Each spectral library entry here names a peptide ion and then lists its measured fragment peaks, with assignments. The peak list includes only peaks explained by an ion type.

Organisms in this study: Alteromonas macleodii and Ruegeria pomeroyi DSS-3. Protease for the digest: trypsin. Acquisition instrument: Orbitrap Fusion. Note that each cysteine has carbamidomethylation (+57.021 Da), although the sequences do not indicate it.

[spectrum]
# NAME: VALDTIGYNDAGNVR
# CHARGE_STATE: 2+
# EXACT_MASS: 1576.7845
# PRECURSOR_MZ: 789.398
# peak_mz,Int.,annotation
157.133,4,internal-AL-CO
158.092,1,y1-NH3
171.113,25,b2
175.119,15,y1
185.128,5,internal-AL
187.144,6,internal-TI-CO
197.129,2,internal-TI-H2O
199.071,2,internal-DT-H2O
201.124,2,internal-LD-CO
215.139,5,internal-TI
217.081,7,internal-DT
229.118,7,internal-LD
244.092,1,internal-DAG
254.150,2,internal-TIG-H2O
272.160,1,internal-TIG
274.188,3,y2
284.196,8,b3
300.155,8,internal-ALD
312.155,15,internal-LDT-H2O
330.166,13,internal-LDT
387.187,5,internal-DTIG
388.230,2,y3
399.223,7,b4
401.203,8,internal-ALDT
445.252,5,y4
482.261,11,b5-H2O
500.270,8,b5
516.289,30,y5
631.312,7,y6
728.331,3,y7-NH3
745.356,18,y7
891.395,1,y8-NH3
908.420,22,y8
948.419,5,y9-NH3
965.442,100,y9
1061.489,3,y10-NH3
1078.526,29,y10
1179.573,21,y11
1276.584,2,y12-H2O
1277.578,3,y12-NH3
1294.602,20,y12
1407.682,7,y13
1478.720,2,y14
Confidence: 0.99

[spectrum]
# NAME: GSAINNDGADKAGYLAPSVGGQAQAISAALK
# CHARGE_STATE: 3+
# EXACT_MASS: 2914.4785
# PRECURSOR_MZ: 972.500
# peak_mz,Int.,annotation
157.097,7,internal-VG
157.133,12,internal-AI-CO
167.081,20,internal-PS-H2O
185.091,26,internal-PS
185.129,7,internal-AI
198.087,26,b3-H2O
201.123,5,internal-IS
216.098,22,b3
228.135,5,internal-IN
230.113,5,internal-SAA
238.118,5,internal-APS-H2O
243.109,4,internal-GGQ
244.129,4,internal-DK
256.128,3,internal-APS
260.197,15,y2
266.150,20,internal-PSV-H2O
277.154,4,internal-YL
284.159,13,internal-PSV
301.187,17,a4
313.186,4,internal-QAI
314.145,4,internal-GGQA
315.166,4,internal-ADK
329.180,6,b4
331.232,6,y3
341.181,5,internal-PSVG
342.177,3,internal-INN
343.197,4,internal-AISA
384.223,6,internal-AQAI
398.204,5,internal-PSVGG
402.271,7,y4
405.213,5,internal-AGYL
415.230,6,a5
443.222,4,b5
489.302,40,y5
513.241,5,b11-H2O++
526.261,14,internal-PSVGGQ
602.391,22,y6
672.295,4,b7
673.422,19,y7
690.877,7,y15-NH3++
699.389,86,y15++
734.911,14,y16++
801.479,20,y8
872.519,34,y9
1000.574,6,y10
1057.596,31,y11
1114.622,86,y12
1171.545,6,b13
1213.690,22,y13
1300.704,17,y14
1334.594,14,b14
1380.749,7,y15-NH3
1397.779,100,y15
1447.677,15,b15
1468.804,22,y16
1501.698,13,b16-NH3
1518.719,45,b16
Confidence: 0.99